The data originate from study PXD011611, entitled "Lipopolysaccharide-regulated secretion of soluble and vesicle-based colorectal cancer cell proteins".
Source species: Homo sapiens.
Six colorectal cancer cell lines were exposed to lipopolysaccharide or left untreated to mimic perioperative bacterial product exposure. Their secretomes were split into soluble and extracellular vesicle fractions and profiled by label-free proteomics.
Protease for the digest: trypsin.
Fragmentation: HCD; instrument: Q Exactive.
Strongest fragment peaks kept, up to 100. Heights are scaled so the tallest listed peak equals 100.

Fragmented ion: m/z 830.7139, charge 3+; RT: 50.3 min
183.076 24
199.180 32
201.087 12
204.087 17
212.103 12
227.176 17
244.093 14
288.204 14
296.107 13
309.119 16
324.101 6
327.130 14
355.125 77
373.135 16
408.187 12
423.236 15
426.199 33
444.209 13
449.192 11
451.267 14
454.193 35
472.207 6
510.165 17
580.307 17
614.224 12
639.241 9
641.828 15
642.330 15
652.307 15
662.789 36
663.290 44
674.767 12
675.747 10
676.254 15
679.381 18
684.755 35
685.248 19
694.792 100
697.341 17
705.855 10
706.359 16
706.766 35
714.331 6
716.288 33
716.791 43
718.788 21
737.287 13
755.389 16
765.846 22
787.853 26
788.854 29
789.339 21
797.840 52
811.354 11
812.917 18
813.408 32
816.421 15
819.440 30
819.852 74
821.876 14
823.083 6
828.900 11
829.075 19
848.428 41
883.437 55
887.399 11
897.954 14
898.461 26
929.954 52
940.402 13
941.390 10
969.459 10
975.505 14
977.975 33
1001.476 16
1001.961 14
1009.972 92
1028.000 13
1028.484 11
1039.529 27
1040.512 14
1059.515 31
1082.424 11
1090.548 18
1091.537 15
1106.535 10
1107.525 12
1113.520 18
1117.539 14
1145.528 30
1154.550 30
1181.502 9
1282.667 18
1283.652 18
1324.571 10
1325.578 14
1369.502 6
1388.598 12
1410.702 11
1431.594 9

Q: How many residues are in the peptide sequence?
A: Length: 22 residues.

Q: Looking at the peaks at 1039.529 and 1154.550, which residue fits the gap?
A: Spacing 115.021 -> aspartate (D), residue mass 115.027.

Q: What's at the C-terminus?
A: That is arginine (R).

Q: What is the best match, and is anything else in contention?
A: EAGDVC(cam)YADVQKDGVGM(ox)VEYLR (very high)

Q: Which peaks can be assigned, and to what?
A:
183.076	b2-H2O
201.087	b2
244.093	internal AGD
288.204	y2
355.125	b4-H2O
373.135	b4
444.209	a5
451.267	y3
454.193	b5-H2O
472.207	b5
510.165	internal C(cam)YAD
580.307	y4
614.224	b6-H2O
641.828	y11++
642.330	y11++ M+1
679.381	y5
697.341	y12-NH3++
705.855	y12++
706.359	y12++ M+1
755.389	y13++
812.917	y14++
816.421	y15-CH4SO++
819.440	y7-CH4SO
848.428	y15++
883.437	y7
897.954	y16-CH4SO++
898.461	y16-CH4SO++ M+1
929.954	y16++
977.975	y17-CH4SO++
1001.476	y17-NH3++
1009.972	y17++
1039.529	y9
1059.515	y18++
1090.548	y10-CH4SO
1145.528	y20++
1154.550	y10
1282.667	y11
1410.702	y12